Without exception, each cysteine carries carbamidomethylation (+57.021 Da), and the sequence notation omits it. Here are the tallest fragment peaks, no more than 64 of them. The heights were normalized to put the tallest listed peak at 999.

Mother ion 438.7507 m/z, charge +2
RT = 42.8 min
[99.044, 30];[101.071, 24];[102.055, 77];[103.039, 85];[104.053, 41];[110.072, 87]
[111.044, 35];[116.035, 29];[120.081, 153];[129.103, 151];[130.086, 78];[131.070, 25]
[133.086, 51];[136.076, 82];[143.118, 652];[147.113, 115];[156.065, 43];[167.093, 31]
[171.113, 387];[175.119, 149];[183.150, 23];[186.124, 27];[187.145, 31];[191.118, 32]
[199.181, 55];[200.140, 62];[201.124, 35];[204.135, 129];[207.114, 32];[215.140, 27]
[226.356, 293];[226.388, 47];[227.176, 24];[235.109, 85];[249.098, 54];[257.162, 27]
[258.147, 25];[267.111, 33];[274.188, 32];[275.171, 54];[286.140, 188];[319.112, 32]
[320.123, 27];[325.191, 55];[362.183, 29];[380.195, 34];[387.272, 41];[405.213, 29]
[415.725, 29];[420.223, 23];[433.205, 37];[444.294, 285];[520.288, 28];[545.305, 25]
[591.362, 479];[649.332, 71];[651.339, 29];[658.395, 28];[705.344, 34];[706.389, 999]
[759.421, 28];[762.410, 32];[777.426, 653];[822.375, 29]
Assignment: VADFGLVR (0.99)
Formula: C40H65N11O11
Calculated mass: 875.4865 Da
Precursor error: +0.4 ppm
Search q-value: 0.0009
Source protein: Non-receptor tyrosine-protein kinase TNK1 (TNK1, Q13470)
Species: Homo sapiens
Residues whose order the peaks leave open: none
Annotated peaks:
y1 175.12
y2 274.19
y3 387.27
y4 444.29
y5 591.36
y6 706.39
y7 777.43
b2 171.11
b3 286.14
b4 433.21
y2-NH3 257.16
y7-H2O 759.42
a2 143.12
a3 258.15
a4 405.21
DFG internal 320.12
Imm-F 120.08

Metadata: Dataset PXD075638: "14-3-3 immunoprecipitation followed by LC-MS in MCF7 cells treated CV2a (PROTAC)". The sample material stems from Homo sapiens. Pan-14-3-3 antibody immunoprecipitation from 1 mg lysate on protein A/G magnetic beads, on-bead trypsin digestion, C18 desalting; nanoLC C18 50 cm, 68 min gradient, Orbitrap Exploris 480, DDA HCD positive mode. The peptides come from proteins digested with trypsin. Spectra from Orbitrap Exploris 480, fragmentation method HCD.